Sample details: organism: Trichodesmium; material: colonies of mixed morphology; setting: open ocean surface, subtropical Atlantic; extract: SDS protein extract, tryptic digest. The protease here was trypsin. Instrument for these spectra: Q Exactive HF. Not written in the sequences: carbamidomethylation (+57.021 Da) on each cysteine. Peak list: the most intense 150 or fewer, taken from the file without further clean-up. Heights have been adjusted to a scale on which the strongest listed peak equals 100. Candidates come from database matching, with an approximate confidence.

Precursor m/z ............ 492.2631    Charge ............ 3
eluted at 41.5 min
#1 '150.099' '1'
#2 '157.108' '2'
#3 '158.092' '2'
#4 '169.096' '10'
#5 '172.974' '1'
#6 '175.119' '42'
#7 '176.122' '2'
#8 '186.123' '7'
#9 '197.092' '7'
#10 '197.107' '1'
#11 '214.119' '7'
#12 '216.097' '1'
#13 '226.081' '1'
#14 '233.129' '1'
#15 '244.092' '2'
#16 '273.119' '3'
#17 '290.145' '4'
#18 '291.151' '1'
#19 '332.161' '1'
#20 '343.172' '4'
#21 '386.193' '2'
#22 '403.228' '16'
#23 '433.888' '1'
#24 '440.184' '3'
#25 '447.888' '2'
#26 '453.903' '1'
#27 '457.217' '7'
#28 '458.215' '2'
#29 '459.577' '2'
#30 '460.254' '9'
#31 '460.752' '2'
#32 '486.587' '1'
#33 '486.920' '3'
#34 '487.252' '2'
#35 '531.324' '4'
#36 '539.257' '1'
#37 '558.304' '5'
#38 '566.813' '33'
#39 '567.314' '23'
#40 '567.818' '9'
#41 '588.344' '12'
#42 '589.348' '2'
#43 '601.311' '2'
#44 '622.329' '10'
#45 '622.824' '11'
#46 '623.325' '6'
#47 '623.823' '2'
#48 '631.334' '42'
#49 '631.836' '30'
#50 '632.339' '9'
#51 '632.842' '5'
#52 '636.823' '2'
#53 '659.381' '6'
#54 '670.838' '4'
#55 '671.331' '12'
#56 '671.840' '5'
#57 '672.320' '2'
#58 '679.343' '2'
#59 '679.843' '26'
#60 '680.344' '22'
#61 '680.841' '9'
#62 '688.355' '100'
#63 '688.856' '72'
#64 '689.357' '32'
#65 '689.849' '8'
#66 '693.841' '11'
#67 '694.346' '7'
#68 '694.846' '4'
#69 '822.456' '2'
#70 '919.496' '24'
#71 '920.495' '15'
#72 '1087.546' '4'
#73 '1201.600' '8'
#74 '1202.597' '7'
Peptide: VNEGRPYAGKIDR
Assignment confidence: secure
Elemental formula: C63H103N21O20; Calculated mass: 1473.7688 Da; Mass error: -0.9 ppm; Share of listed intensity explained: 86%; Backbone bonds with an ion: 10 of 12; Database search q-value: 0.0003; Order not fixed by the main ion series: G4-R5, P6-Y7
Fragment assignments: 175.119 = y1; 290.145 = y2; 403.228 = y3; 531.324 = y4; 588.344 = y5; 659.381 = y6; 919.496 = y8; 460.254 = y8(2+); 566.813 = y10(2+); 631.334 = y11(2+); 688.355 = y12(2+); 214.119 = b2; 157.108 = y1-H2O; 158.092 = y1-NH3; 273.119 = y2-NH3; 558.304 = y10-NH3(2+); 622.329 = y11-H2O(2+); 622.824 = y11-NH3(2+); 679.843 = y12-NH3(2+); 197.092 = b2-NH3; 539.257 = b5-NH3; 186.123 = a2; 486.587 = precursor-NH3(3+); 216.097 = internal NE-CO; 226.081 = internal NE-H2O; 244.092 = internal NE; 332.161 = internal PYA; 343.172 = internal EGR; 457.217 = internal NEGR; 176.122 = y1 iso1; 291.151 = y2 iso1; 460.752 = y8(2+) iso1; 486.920 = precursor-NH3(3+) iso1; 487.252 = precursor-NH3(3+) iso2; 567.314 = y10(2+) iso1; 567.818 = y10(2+) iso2; 589.348 = y5 iso1; 623.325 = y11-NH3(2+) iso1; 623.823 = y11-NH3(2+) iso2; 631.836 = y11(2+) iso1; 632.339 = y11(2+) iso2; 632.842 = y11(2+) iso3; 680.344 = y12-NH3(2+) iso1; 680.841 = y12-NH3(2+) iso2; 688.856 = y12(2+) iso1; 689.357 = y12(2+) iso2; 920.495 = y8 iso1